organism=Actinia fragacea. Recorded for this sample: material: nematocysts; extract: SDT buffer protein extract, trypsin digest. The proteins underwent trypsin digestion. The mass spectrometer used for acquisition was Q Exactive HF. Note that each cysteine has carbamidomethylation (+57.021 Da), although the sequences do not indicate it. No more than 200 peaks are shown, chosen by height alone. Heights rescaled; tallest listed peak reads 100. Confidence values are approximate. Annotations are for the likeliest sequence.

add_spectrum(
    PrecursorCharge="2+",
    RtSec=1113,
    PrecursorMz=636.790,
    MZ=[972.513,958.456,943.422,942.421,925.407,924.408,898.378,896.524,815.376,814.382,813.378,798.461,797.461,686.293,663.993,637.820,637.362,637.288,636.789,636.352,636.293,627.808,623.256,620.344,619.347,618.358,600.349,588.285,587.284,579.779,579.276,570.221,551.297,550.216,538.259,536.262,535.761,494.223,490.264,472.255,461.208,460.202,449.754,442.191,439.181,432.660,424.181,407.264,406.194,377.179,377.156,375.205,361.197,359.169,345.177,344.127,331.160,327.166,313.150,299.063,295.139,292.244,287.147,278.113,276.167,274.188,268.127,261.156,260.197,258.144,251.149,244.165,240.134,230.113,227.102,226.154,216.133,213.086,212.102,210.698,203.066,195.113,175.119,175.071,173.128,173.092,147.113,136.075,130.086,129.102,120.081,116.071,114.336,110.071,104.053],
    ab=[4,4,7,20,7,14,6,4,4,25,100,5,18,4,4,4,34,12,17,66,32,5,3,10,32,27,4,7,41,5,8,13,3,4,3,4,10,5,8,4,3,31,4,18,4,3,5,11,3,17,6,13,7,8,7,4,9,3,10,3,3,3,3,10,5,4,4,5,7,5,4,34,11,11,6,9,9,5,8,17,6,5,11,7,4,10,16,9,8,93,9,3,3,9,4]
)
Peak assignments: 813.38 y7; 129.10 y1-H2O; 587.28 y5; 244.17 y2; 460.20 b4; 814.38 y7 13C; 942.42 y8; 442.19 b4-H2O; 636.79 precursor^2+; 147.11 y1; 924.41 y8-H2O; 375.21 y3; 570.22 internal PEPDM; 637.29 precursor^2+ 13C; 240.13 internal KE-H2O; 313.15 b3-H2O; 535.76 y9^2+; 226.15 y2-H2O; 216.13 internal SK; 331.16 b3; 579.28 y10^2+; 130.09 y1-NH3; 943.42 y8 13C; 925.41 y8-H2O 13C; 175.07 a2; 588.29 y5 13C; 345.18 internal SKE; 898.38 b8; 227.10 internal EP; 203.07 b2; 258.14 internal KE; 213.09 internal PD; 579.78 y10^2+ 13C; 344.13 internal PDM; 686.29 b6; 439.18 internal PEPD; 104.05 imm(M); 536.26 y9^2+ 13C; 327.17 internal SKE-H2O; 461.21 b4 13C
Ranking:
1. DSKEPEPDMPK, probability 99%
Mods: none; Calculated mass: 1271.5704 Da; Explained intensity: 55%; Bond coverage: 8 of 10; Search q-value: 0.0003